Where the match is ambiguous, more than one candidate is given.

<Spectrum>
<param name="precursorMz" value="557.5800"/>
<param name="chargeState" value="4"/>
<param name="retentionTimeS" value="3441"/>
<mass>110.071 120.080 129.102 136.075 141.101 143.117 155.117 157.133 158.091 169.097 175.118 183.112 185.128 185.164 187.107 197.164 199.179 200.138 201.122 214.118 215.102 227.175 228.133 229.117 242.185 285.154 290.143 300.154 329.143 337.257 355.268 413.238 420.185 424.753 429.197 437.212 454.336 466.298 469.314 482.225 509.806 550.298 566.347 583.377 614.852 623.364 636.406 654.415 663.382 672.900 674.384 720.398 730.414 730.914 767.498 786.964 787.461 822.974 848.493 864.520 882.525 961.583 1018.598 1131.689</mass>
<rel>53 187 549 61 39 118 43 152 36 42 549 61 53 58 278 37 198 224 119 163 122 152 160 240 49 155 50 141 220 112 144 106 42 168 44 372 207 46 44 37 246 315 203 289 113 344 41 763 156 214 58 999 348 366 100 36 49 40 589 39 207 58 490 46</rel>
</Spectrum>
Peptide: KLLVEALDVNIGIKGLIFDR at M+1, 80% / KLLVEALDVN(deam)IGIKGLIFDR, 10%
Either deamidation, or the instrument picked a heavier isotope.
Source protein: Gamma-butyrobetaine dioxygenase (BBOX1, O75936)
Position in protein: 52-71
Neutral mass: 2226.291 Da (M+1 peak)
Peak annotations for the leading candidate: 120.080 -> F immonium; 157.133 -> int(AL-CO); 158.091 -> y1-NH3; 175.118 -> y1; 185.128 -> int(AL); 187.107 -> int(DV-CO); 199.179 -> int(LL-CO); 200.138 -> int(NI-CO); 201.122 -> int(VE-CO); 214.118 -> int(VN); 215.102 -> int(DV); 227.175 -> int(LL); 228.133 -> int(NI); 229.117 -> int(VE); 242.185 -> b2; 285.154 -> int(NIG); 290.143 -> y2; 300.154 -> int(VEA); 329.143 -> int(DVN); 337.257 -> b3-H2O; 355.268 -> b3; 413.238 -> int(LVEA); 420.185 -> y3-NH3; 424.753 -> y7++; 429.197 -> int(EALD); 437.212 -> y3; 454.336 -> b4; 509.806 -> y9++; 550.298 -> y4; 566.347 -> y10++; 583.377 -> b5; 614.852 -> y11-NH3++; 623.364 -> y11++; 636.406 -> b6-H2O; 654.415 -> b6; 663.382 -> y5; 672.900 -> y12++; 720.398 -> y6; 730.414 -> y13++; 730.914 -> y13++ 13C; 767.498 -> b7; 848.493 -> y7; 864.520 -> b8-H2O; 882.525 -> b8; 961.583 -> y8; 1018.598 -> y9; 1131.689 -> y10

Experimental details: The sample derives from Homo sapiens. Cleaved with trypsin. How were the ions fragmented? By HCD.